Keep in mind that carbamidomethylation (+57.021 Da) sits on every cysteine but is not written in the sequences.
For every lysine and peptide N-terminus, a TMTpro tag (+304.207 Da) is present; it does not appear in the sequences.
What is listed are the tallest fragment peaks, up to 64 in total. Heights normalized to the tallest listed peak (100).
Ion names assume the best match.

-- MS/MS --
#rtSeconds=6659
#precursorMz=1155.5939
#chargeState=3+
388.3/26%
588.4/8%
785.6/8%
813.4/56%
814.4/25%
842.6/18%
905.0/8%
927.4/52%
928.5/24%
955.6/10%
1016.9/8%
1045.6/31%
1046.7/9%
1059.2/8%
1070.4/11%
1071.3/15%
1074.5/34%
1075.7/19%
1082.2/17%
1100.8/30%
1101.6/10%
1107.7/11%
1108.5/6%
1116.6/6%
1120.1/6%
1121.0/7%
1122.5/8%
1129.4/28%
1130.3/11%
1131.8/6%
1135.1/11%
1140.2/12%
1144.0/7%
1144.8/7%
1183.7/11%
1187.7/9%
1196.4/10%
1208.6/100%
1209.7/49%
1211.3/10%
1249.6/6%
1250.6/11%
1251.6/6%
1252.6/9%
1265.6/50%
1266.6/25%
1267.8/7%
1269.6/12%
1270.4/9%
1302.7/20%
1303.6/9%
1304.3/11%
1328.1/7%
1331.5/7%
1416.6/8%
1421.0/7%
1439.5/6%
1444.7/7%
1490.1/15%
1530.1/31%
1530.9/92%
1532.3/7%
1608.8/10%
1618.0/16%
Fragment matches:
388.3 y4
588.4 y6 +TV
813.4 y8 +PQ
927.4 y9 +N
1074.5 y10 +F
1187.7 y11 +I
1302.7 y12 +D
1100.8 y20++
1129.4 y21++ +G
1532.3 y28++
1045.6 b7
1208.6 b8 +Y
1265.6 b9 +G
1082.2 b17++
1196.4 b19++ +DI
1269.6 b20++ +F
1439.5 b23++ +NPQ
1490.1 b24++ +T
1120.1 y21-H2O++
1530.1 b25-H2O++
1608.8 b27-H2O++ or b27-NH3++
814.4 y8 isotope
928.5 y9 isotope
1046.7 b7 isotope
1075.7 y10 isotope
1209.7 b8 isotope
1266.6 b9 isotope
Assignment: PQDLTDAYGPPSNFLEIDIFNPQTVGVGR (strong)
Modified residues: only the fixed ones; Elemental formula: C150[13C]7H239N37[15N]2O49; Mass error: +0.4 ppm; Share of listed intensity explained: 63%; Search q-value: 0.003; Measured neutral mass: 3463.760 Da; Residues the ladder does not order: Q2-A7, P10-I17, P22-Q23, G26-R29

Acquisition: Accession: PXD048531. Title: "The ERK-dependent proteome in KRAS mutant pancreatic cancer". organism=Homo sapiens. The study maps ERK-dependent protein and phosphosite changes in KRAS mutant pancreatic cancer cell lines treated with the selective ERK1/2 inhibitor SCH772984 or DMSO for 1 and 24 h. Each cell line forms one TMTpro 16-plex set (quadruplicates per condition and time), fractionated by high-pH reversed phase and analysed for global proteome and Fe-NTA/TiO2-enriched phosphoproteome. Conditions of this sample: material: cultured cells; health: pancreatic ductal adenocarcinoma (KRAS mutant); extract: total peptides (global proteome); multiplexed conditions: SCH772984 1 uM vs vehicle (DMSO), 1 h and 24 h; fraction: 8. The enzyme used for digestion was trypsin. MS/MS on Orbitrap Fusion Lumos, fragmentation by CID. Fragment tolerance: 0.5 m/z.